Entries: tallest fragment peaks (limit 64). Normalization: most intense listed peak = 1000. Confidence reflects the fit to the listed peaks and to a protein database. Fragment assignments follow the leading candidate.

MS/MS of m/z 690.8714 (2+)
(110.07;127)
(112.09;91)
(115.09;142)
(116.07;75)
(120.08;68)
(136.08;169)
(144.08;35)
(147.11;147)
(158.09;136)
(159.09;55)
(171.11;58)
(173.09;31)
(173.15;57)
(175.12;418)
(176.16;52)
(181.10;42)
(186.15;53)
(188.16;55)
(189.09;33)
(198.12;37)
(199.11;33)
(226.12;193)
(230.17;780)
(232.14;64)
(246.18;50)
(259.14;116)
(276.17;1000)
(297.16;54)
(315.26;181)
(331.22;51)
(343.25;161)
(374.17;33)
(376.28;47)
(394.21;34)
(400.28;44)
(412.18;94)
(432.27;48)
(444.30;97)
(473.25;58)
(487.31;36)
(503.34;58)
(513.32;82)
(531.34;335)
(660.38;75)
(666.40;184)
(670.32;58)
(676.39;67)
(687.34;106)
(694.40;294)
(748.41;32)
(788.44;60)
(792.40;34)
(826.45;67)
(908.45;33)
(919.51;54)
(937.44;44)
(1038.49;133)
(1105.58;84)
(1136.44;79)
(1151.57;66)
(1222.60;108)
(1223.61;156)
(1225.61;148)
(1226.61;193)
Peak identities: y(2) at 276.17 | whole tag at 230.17 | y(1) at 175.12 | b(3) at 531.34 | b(4) at 694.40 | int PQ at 226.12 | a(4) at 666.40 | a(1) at 315.26 | Imm-Y at 136.08 | b(1) at 343.25 | y(1)-NH3 at 158.09 | y(9) at 1038.49 | y(2)-NH3 at 259.14 | y(6) at 687.34 | b(2) at 444.30 | int PQAD at 412.18 | Imm-R-NH3 at 112.09 | b(8) at 1105.58 | b(3)-H2O at 513.32 | b(4)-H2O at 676.39 | a(3) at 503.34 | y(6)-NH3 at 670.32 | b(6) at 919.51 | int PQA at 297.16 | y(8) at 937.44 | int PQ-CO at 198.12 | int TS at 189.09 | y(3)-NH3 at 374.17
Assignment: (+229.16)-ITSYPQADTR
Confidence: near certain
PTMs: a TMT 6/10/11-plex tag on the N-terminus
Precursor mass error: +2.5 ppm
Share of listed intensity explained: 67%
Bond coverage: 7 of 9
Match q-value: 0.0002
From protein: Protein misato (mst, O01939)
Protein's organism: Drosophila melanogaster
Stretches of unproven order: P5-Q6, A7-D8

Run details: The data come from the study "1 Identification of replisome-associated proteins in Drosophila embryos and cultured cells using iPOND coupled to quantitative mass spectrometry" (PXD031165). The sample comes from Drosophila melanogaster. iPOND (isolation of proteins on nascent DNA) coupled to TMT quantitative proteomics was used to identify replication fork-associated proteins in post-MZT Drosophila embryos and cultured S2 cells. EdU pulse-labelled samples were compared with thymidine chase controls across biological replicates multiplexed in one TMT experiment per system. Recorded for this sample: extract: iPOND streptavidin pull-down of EdU-labelled nascent chromatin; multiplexed conditions: EdU pulse and thymidine chase replicates. Protein cleavage by trypsin. Fragmentation | HCD.